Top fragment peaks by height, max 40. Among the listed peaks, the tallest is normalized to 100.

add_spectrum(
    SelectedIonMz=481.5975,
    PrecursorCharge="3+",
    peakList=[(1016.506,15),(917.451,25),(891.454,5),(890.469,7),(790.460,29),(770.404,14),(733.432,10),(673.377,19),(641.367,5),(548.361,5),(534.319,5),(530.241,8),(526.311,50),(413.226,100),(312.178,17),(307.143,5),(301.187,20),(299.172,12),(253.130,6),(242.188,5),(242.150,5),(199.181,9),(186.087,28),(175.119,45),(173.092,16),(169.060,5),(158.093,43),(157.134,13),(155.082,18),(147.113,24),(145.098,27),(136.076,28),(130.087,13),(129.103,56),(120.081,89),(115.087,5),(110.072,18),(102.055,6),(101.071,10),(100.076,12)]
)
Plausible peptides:
1. (+57.02)-GALKVDEFITHR - moderate, 70%
Neutral mass: 1441.771 Da
Labelled peaks: 102.06 [imm(E)], 110.07 [imm(H)], 120.08 [imm(F)], 158.09 [a2], 175.12 [y1], 186.09 [b2], 242.19 [internal-LK], 299.17 [b3], 312.18 [y2], 413.23 [y3], 526.31 [y4], 641.37 [b6], 673.38 [y5], 770.40 [b7], 917.45 [y7], 1016.51 [y8]

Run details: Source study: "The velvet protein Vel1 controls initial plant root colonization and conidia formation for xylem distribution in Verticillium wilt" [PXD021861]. The sample derives from Verticillium dahliae JR2. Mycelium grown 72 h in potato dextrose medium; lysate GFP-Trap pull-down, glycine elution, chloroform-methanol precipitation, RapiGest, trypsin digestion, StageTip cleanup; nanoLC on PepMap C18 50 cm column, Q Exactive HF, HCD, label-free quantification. Protease used: trypsin. The mass spectrometer was Q Exactive HF. Multiply charged fragments may be listed at their singly charged m/z, since the data were charge-deconvoluted.